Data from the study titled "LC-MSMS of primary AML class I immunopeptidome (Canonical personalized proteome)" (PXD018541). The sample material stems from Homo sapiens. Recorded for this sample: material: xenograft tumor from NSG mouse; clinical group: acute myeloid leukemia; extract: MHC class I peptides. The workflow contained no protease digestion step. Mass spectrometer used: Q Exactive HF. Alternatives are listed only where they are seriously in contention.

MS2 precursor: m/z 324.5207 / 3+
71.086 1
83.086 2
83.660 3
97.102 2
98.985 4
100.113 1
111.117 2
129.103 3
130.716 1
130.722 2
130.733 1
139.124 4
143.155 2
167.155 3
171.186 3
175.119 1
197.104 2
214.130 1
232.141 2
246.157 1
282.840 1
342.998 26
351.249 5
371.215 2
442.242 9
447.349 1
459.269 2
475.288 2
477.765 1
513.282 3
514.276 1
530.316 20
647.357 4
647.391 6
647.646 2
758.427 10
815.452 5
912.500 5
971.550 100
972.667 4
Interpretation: GRLDAARGR 99%
Theoretical neutral mass: 970.5421 Da
Error: -1.8 ppm
Intensity explained: 60%
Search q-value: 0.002
Protein: Ras-related protein Rab-44 (RAB44, Q7Z6P3)
Species: Homo sapiens
Neutral mass: 970.540 Da
Order not fixed by the main ion series: G1-R2, L3-D4, A6-R7
Peaks accounted for:
71.086 1 ?
83.086 2 ?
83.660 3 ?
97.102 2 ?
98.985 4 ?
100.113 1 ?
111.117 2 ?
129.103 3 ?
130.716 1 ?
130.722 2 ?
130.733 1 ?
139.124 4 ?
143.155 2 ?
167.155 3 ?
171.186 3 ?
175.119 1 y1
197.104 2 b2-NH3
214.130 1 b2
232.141 2 y2
246.157 1 ?
282.840 1 ?
342.998 26 ?
351.249 5 ?
371.215 2 y3-NH3
442.242 9 b4
447.349 1 ?
459.269 2 ?
475.288 2 ?
477.765 1 ?
513.282 3 b5
514.276 1 ?
530.316 20 y5
647.357 4 ?
647.391 6 ?
647.646 2 ?
758.427 10 y7
815.452 5 ?
912.500 5 ?
971.550 100 p
972.667 4 ?